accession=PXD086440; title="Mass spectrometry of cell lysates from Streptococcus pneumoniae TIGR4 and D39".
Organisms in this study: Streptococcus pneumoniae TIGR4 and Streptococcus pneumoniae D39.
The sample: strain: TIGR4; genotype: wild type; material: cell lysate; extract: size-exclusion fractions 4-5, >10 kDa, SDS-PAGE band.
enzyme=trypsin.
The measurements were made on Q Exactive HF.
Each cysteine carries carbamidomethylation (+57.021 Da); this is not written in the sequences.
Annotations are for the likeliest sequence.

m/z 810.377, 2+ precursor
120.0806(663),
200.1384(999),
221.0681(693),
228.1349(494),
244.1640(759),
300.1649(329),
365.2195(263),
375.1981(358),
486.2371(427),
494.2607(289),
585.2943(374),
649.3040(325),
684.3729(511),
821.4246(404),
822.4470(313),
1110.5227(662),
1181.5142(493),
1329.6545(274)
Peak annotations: y5 at 649.3040, b2 +NL at 228.1349, b3 +F at 375.1981, a2 at 200.1384, imm. F at 120.0806
Best candidate: NLFACEHVVNNM(+15.99)R
How sure: 90%
Mods: oxidation on M12
Elemental formula: C67H106N22O21S2
Calculated mass: 1618.7344 Da
Matched intensity: 33%
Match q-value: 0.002
Protein match: Aldehyde-alcohol dehydrogenase (adhE, A0A0H2ZM56)
Position in protein: 80-92
Species: Streptococcus pneumoniae